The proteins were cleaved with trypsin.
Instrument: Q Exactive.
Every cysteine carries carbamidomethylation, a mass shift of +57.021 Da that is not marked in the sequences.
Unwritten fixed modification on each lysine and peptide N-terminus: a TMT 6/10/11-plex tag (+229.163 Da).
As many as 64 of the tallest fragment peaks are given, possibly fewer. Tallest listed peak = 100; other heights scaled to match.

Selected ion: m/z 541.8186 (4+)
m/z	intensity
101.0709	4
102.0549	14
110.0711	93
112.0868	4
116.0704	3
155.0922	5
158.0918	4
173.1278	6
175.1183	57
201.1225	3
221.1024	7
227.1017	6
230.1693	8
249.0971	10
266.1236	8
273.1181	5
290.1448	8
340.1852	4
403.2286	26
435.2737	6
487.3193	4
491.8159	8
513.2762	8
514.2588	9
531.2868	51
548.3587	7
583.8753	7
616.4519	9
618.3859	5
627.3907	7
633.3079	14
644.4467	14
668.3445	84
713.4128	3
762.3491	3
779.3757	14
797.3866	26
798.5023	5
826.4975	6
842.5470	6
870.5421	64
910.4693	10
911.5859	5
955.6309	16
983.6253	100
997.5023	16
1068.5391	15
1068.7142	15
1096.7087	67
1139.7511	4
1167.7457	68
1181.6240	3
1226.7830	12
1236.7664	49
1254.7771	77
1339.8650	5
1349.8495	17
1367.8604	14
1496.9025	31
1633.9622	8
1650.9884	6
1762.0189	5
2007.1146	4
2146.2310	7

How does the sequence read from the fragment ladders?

The uncharged mass of the precursor at m/z 541.8186 (4+) is 2163.245 Da.

In the y series, reading runs from the C-terminus and begins at water plus a proton (19.018):
y1 175.1183: +156.1005 = R
y2 290.1448: +115.0265 = D
y3 403.2286: +113.0838 = L/I
y4 531.2868: +128.0582 = Q
y5 668.3445: +137.0577 = H
y6 797.3866: +129.0421 = E
y7 910.4693: +113.0827 = L/I
y8 997.5023: +87.0330 = S
y9 1068.5391: +71.0368 = A
y10 1181.6240: +113.0849 = L/I
Remaining mass between the last y ion and MH+: 982.63 = an unassigned stretch

b ions: N-terminus first, starting mass one proton (1.007):
b2 644.4467: +643.4394 = possibly G + K(+229.16), after taking off the terminal +229.16
b4 870.5421: +226.0954 = possibly E + P
b5 983.6253: +113.0832 = L/I
b6 1096.7087: +113.0834 = L/I
b7 1167.7457: +71.0370 = A
b8 1254.7771: +87.0314 = S
b9 1367.8604: +113.0833 = L/I
b10 1496.9025: +129.0421 = E
b11 1633.9622: +137.0597 = H
b12 1762.0189: +128.0567 = Q
From the last b ion up to MH+ less water: 384.22 = an unassigned stretch

Result: {643.4394}{226.0954}LLASLEHQLDR, incomplete where a mass is shown. Any L could be I.

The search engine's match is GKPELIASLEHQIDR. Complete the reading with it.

- [TMT6plex]-GK[TMT6plex]: calculated 643.442, observed 643.4394
- PE: calculated 226.095, observed 226.0954
Its calculated mass is 2163.242 Da, and the precursor gives 2163.245.

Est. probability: 0.99
Annotated peaks: 175.1183 -> y1+ | 290.1448 -> y2+ | 403.2286 -> y3+ | 531.2868 -> y4+ | 668.3445 -> y5+ | 797.3866 -> y6+ | 910.4693 -> y7+ | 997.5023 -> y8+ | 1068.5391 -> y9+ | 1181.6240 -> y10+ | 644.4467 -> b2+ | 870.5421 -> b4+ | 983.6253 -> b5+ | 1096.7087 -> b6+ | 1167.7457 -> b7+ | 1254.7771 -> b8+ | 1367.8604 -> b9+ | 1496.9025 -> b10+ | 1633.9622 -> b11+ | 1762.0189 -> b12+ | 158.0918 -> y1-NH3+ | 273.1181 -> y2-NH3+ | 513.2762 -> y4-H2O+ | 514.2588 -> y4-NH3+ | 779.3757 -> y6-H2O+ | 1236.7664 -> b8-H2O+ | 1349.8495 -> b9-H2O+ | 616.4519 -> a2+ | 842.5470 -> a4+ | 955.6309 -> a5+ | 1068.7142 -> a6+ | 1139.7511 -> a7+ | 1226.7830 -> a8+ | 1339.8650 -> a9+ | 173.1278 -> int. SL-CO | 201.1225 -> int. SL | 227.1017 -> int. PE | 266.1236 -> int. HQ | 340.1852 -> int. PEL | 101.0709 -> Q immonium | 102.0549 -> E immonium | 110.0711 -> H immonium | 112.0868 -> R-NH3 immonium | 230.1693 -> whole tag